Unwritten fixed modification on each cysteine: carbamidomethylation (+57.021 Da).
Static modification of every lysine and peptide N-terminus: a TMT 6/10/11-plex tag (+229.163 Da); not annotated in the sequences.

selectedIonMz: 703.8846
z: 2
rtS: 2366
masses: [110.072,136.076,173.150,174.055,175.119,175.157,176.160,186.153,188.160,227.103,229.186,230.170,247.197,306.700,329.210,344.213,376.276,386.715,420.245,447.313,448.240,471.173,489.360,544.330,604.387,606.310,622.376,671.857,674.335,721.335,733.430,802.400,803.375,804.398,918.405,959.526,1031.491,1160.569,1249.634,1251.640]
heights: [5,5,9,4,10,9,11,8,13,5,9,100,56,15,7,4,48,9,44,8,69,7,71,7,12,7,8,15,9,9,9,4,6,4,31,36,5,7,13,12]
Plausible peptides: {"W[Dioxidation]PEEDLK": "fairly confident"}
Chemical formula: C58[13C]8H101N11[15N]2O20 | Error: +3.7 ppm | Share of listed intensity explained: 63% | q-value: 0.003 | Organism: Mus musculus | Neutral mass: 1405.755 Da
Assigned peaks:
- 227.10: int(PE)
- 230.17: whole tag
- 376.28: y1
- 420.25: a1
- 448.24: b1
- 471.17: int(PEED)
- 489.36: y2
- 604.39: y3
- 674.34: b3
- 733.43: y4
- 803.38: b4
- 918.41: b5
- 959.53: y6
- 1031.49: b6

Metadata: The sample under study is from Mus musculus. Sample conditions: strain: C57BL/6 background; material: tibialis anterior muscle; health: mixed: healthy and Duchenne muscular dystrophy models; multiplexed genotypes: wild type, mdx, mdx52 (3 mice each); fraction: IEF fraction 29. Enzymatic digestion was performed using trypsin. Instrument: Q Exactive, HCD.